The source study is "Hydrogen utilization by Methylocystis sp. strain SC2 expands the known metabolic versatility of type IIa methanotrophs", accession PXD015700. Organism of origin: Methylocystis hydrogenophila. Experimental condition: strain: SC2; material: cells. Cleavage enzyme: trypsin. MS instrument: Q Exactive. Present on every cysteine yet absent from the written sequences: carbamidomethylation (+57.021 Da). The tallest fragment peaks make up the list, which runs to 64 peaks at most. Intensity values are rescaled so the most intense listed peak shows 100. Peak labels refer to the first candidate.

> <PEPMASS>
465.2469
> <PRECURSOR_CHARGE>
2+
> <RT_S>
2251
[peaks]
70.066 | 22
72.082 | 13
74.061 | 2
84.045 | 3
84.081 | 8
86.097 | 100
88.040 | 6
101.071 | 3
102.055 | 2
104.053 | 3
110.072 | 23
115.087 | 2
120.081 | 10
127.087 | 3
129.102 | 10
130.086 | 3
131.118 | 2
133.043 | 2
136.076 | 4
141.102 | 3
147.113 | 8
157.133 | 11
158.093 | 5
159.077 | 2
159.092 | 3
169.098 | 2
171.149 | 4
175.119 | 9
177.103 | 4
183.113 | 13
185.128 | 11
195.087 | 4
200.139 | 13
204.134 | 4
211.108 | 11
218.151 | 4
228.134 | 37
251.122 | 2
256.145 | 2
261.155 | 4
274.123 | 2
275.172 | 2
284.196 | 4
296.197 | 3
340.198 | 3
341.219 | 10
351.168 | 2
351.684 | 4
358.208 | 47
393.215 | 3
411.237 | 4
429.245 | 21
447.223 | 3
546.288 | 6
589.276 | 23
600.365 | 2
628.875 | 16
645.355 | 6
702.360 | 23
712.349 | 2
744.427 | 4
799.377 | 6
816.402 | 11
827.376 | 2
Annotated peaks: 147.113 y1; 204.134 y2; 261.155 y3; 358.208 y4; 429.245 y5; 589.276 y6; 702.360 y7; 351.684 y7 2+; 816.402 y8; 228.134 b2; 341.219 b3; 129.102 y1-H2O; 130.086 y1-NH3; 340.198 y4-H2O; 799.377 y8-NH3; 211.108 b2-NH3; 200.139 a2; 141.102 internal AP-CO; 169.098 internal AP; 274.123 internal LC; 70.066 imm P; 84.081 imm K-NH3; 86.097 imm L/I; 133.043 imm C(cam)
Candidate: LNLCAPGGK
Certainty: 99%
Mods: only the fixed ones
Elemental formula: C39H68N12O12S
Theoretical neutral mass: 928.4800 Da
Share of listed intensity explained: 64%
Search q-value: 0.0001
Neutral mass: 928.479 Da
Order not fixed by the main ion series: none